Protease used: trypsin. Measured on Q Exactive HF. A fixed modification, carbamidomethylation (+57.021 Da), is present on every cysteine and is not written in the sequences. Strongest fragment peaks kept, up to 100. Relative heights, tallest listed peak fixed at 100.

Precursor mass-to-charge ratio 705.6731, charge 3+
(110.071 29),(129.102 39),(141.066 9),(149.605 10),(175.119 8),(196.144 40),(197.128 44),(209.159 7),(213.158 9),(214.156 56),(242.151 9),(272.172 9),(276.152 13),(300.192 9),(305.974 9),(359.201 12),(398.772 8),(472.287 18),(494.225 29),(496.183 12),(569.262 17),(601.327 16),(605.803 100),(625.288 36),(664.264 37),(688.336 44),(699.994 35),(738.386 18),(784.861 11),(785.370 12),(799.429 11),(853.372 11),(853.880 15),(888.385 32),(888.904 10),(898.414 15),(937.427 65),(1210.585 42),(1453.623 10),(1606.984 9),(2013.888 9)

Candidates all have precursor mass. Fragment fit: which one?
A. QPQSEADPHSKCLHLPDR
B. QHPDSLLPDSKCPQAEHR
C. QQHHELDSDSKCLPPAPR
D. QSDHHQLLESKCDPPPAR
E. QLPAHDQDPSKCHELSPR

Option E. Matched b and y ions per candidate: 2 for A, 1 for B, 3 for C, 1 for D and 13 for E.

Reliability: firm
Peak assignments: imm(H) = 110.071; y1 = 175.119; a2 = 214.156; b2 = 242.151; y2 = 272.172; y3 = 359.201; y4 = 472.287; y5 = 601.327; y10(2+) = 605.803; y16(3+) = 625.288; PAHDQD internal = 664.264; parent-NH3(3+) = 699.994; y6 = 738.386; y13(2+) = 784.861; y13(2+) M+1 = 785.370; b8-NH3 = 888.385; y15(2+) = 888.904; y7 = 898.414; y16(2+) = 937.427; y10 = 1210.585